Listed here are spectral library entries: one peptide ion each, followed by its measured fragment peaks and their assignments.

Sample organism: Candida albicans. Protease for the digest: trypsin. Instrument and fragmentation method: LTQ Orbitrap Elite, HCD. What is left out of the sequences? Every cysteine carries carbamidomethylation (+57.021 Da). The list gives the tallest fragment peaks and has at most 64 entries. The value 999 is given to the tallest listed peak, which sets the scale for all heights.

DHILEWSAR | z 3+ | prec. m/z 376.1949
-----
m/z 102.06: 140 (Imm-E)
m/z 110.07: 124 (Imm-H)
m/z 115.09: 38
m/z 116.07: 41
m/z 119.05: 77
m/z 120.08: 383
m/z 129.10: 194
m/z 130.07: 237
m/z 130.09: 120
m/z 131.08: 39
m/z 132.08: 105
m/z 136.08: 999
m/z 147.04: 58
m/z 147.11: 222
m/z 148.08: 73
m/z 157.13: 222
m/z 158.09: 104 (y1-NH3)
m/z 159.08: 35
m/z 159.09: 513 (Imm-W)
m/z 170.06: 87
m/z 173.13: 37
m/z 175.12: 344 (y1)
m/z 183.15: 62
m/z 185.13: 80
m/z 185.17: 60
m/z 187.09: 60
m/z 199.18: 46
m/z 201.12: 99
m/z 205.10: 37
m/z 211.15: 70
m/z 225.10: 71 (a2)
m/z 226.16: 79
m/z 229.12: 44
m/z 233.09: 66
m/z 233.17: 44
m/z 235.08: 41 (b2-H2O)
m/z 236.07: 54
m/z 244.17: 546
m/z 246.16: 129 (y2)
m/z 249.16: 98
m/z 251.10: 68
m/z 251.15: 44
m/z 251.63: 58 (y4-NH3^2+)
m/z 253.09: 648 (b2)
m/z 255.15: 52
m/z 260.20: 90
m/z 263.14: 360
m/z 279.10: 59
m/z 301.20: 35
m/z 333.19: 424 (y3)
m/z 348.17: 35 (b3-H2O)
m/z 357.25: 45
m/z 366.18: 367 (b3)
m/z 379.21: 43
m/z 385.26: 41
m/z 460.32: 44
m/z 478.28: 134
m/z 479.27: 87 (b4)
m/z 498.34: 35
m/z 500.36: 46
m/z 519.27: 140 (y4)
m/z 569.38: 216
m/z 585.36: 75
m/z 641.34: 48
-----
Estimated probability: 99%

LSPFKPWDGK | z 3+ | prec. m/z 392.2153
-----
m/z 101.11: 26 (Imm-K)
m/z 110.07: 69
m/z 120.08: 505 (Imm-F)
m/z 125.07: 44
m/z 125.11: 94
m/z 128.11: 52
m/z 129.10: 999 (y1-H2O)
m/z 130.07: 56
m/z 130.09: 135 (y1-NH3)
m/z 132.08: 29
m/z 136.08: 49
m/z 141.10: 30
m/z 144.08: 127
m/z 147.11: 194 (y1)
m/z 149.02: 108
m/z 155.12: 90
m/z 155.15: 29
m/z 157.10: 108 (internal SP-CO)
m/z 159.09: 55 (Imm-W)
m/z 167.08: 48 (internal SP-H2O)
m/z 170.06: 34
m/z 173.13: 517 (a2)
m/z 175.12: 52
m/z 183.15: 53
m/z 185.09: 67 (internal SP)
m/z 185.17: 59
m/z 186.12: 61 (y2-H2O)
m/z 187.11: 29 (y2-NH3)
m/z 187.14: 74
m/z 195.09: 29
m/z 201.12: 262 (b2)
m/z 204.14: 380 (y2)
m/z 217.13: 442 (internal PF-CO)
m/z 231.15: 26
m/z 239.12: 37
m/z 245.13: 136 (internal PF)
m/z 246.13: 33
m/z 256.15: 83 (internal PW-CO)
m/z 260.20: 33
m/z 276.17: 137 (internal FK)
m/z 284.14: 107 (internal PW)
m/z 285.14: 36
m/z 286.16: 27
m/z 294.18: 41
m/z 314.15: 28
m/z 319.16: 224 (y3)
m/z 325.51: 128 (y8^3+)
m/z 365.70: 31 (y6^2+)
m/z 373.23: 48 (internal PFK)
m/z 399.17: 190 (internal PWD)
m/z 412.24: 25 (internal KPW)
m/z 439.23: 30 (y7^2+)
m/z 452.23: 34
m/z 456.19: 40 (internal PWDG)
m/z 474.20: 45
m/z 487.76: 93 (y8^2+)
m/z 505.24: 115 (y4)
m/z 527.26: 42 (internal KPWD)
m/z 575.32: 26
m/z 584.29: 97 (y5-H2O)
m/z 602.30: 674 (y5)
m/z 712.38: 52 (y6-H2O)
m/z 730.39: 160 (y6)
m/z 877.46: 103 (y7)
-----
Estimated probability: 99%